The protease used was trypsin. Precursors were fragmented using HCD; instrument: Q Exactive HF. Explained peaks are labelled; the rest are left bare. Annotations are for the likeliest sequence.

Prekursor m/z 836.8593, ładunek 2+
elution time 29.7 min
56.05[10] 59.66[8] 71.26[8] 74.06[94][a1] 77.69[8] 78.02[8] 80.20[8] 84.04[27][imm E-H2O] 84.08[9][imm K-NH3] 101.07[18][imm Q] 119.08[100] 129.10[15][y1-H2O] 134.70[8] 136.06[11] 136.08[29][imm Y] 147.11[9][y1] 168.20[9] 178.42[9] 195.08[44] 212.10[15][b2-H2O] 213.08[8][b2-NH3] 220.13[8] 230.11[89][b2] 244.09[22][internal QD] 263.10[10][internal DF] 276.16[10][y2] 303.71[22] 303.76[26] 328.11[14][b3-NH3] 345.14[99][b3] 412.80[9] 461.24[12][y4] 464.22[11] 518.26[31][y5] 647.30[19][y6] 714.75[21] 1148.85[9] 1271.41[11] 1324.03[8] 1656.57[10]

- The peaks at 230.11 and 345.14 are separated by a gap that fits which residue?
  A gap of 115.03 fits aspartate (D), residue mass 115.03.

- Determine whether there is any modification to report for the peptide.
  Nope.

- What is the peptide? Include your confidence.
  1. TQDFYNEQEGGQEK: secure

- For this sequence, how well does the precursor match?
  A theoretical m/z of 836.8579 puts the error at +1.7 ppm.

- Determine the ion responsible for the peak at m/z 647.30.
  Identity of m/z 647.30: y6 - the last 6 residues (EGGQEK), charge 1+.